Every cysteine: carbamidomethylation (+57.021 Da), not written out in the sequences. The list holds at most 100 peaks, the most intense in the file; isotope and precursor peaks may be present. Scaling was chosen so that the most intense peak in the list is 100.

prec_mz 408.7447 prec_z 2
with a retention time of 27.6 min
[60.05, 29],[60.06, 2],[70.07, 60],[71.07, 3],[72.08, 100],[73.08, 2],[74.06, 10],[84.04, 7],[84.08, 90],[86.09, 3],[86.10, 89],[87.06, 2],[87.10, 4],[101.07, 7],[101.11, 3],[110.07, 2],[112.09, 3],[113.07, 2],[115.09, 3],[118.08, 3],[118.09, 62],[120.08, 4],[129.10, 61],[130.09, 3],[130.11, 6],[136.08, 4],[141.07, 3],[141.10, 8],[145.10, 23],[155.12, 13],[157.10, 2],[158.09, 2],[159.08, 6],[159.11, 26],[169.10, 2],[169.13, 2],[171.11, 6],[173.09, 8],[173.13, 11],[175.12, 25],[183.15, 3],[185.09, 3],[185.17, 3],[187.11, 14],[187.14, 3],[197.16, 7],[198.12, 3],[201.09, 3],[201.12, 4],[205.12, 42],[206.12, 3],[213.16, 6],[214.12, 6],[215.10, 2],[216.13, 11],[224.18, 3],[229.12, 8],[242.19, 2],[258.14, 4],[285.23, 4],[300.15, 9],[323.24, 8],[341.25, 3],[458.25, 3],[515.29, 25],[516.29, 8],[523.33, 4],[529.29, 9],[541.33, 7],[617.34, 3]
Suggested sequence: KLVEAASV
Est. probability: 0.95
Elemental formula: C36H65N9O12; Backbone bonds with an ion: 5 of 7; Source protein: Small ribosomal subunit protein uS2 (rpsB, N0B5J7); Location: 322-329; Precursor neutral mass: 815.475 Da; Order not shown by the fragments: K1-L2, E4-A5
Ions assigned: 118.09 y1, 205.12 y2, 242.19 b2, 341.25 b3, 541.33 b5, 187.11 y2-H2O, 258.14 y3-H2O, 224.18 b2-H2O, 323.24 b3-H2O, 523.33 b5-H2O, 101.11 a1, 300.15 internal VEA, 60.05 imm(S), 72.08 imm(V), 84.04 imm(E-H2O), 84.08 imm(K-NH3), 86.10 imm(L/I), 73.08 imm(V) isotope, 87.10 imm(L/I) isotope, 206.12 y2 isotope

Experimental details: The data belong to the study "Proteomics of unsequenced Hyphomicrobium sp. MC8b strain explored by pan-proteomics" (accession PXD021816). Species sampled: Hyphomicrobium sp. MC8b. Conditions of this sample: strain: MC8b; material: cells; medium: mineral minimal medium; time: exponential phase; genome: PRJEB40967. Proteolytic enzyme: trypsin. Spectra were acquired on Q Exactive HF.